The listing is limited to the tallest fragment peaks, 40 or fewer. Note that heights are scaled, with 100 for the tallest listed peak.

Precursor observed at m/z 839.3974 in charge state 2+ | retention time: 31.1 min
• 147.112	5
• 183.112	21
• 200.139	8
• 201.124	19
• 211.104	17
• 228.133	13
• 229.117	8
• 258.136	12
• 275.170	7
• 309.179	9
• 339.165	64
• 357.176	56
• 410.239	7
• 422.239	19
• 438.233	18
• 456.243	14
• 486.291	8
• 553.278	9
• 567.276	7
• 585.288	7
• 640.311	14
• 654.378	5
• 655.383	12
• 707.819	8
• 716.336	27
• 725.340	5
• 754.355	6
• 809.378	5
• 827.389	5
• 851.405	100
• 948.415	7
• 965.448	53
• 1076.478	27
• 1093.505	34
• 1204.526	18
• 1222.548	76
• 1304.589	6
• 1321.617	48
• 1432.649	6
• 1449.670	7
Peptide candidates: {"EVQVEQNPNSMFQK": "firm, 99%"}
Chemical formula: C71H112N20O25S
Mass error: -1.5 ppm
Bonds covered: 12 of 13
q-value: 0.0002
Observed mass: 1676.780 Da
Identified fragments:
y1 +K	147.112
y2 +Q	275.170
y3 +F	422.239
y4 +M	553.278
y5 +S	640.311
y6 +N	754.355
y7 +P	851.405
y8 +N	965.448
y9 +Q	1093.505
y10 +E	1222.548
y11 +V	1321.617
y12 +Q	1449.670
y12^2+	725.340
b2 +EV	229.117
b3 +Q	357.176
b4 +V	456.243
b5 +E	585.288
b7 +QN	827.389
y8-17	948.415
y9-17	1076.478
y10-18	1204.526
y11-17	1304.589
y12-17	1432.649
y12-18^2+	716.336
b2-18	211.104
b3-18	339.165
b4-18	438.233
b5-18	567.276
b7-18	809.378
a2	201.124
internal-VQ-28	200.139
internal-VQ	228.133

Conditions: Sample species: Arabidopsis thaliana. The sample: material: cell suspension culture; extract: GSrhino affinity purification, on-bead digest. The protease used was trypsin. The instrument in this experiment was Q Exactive.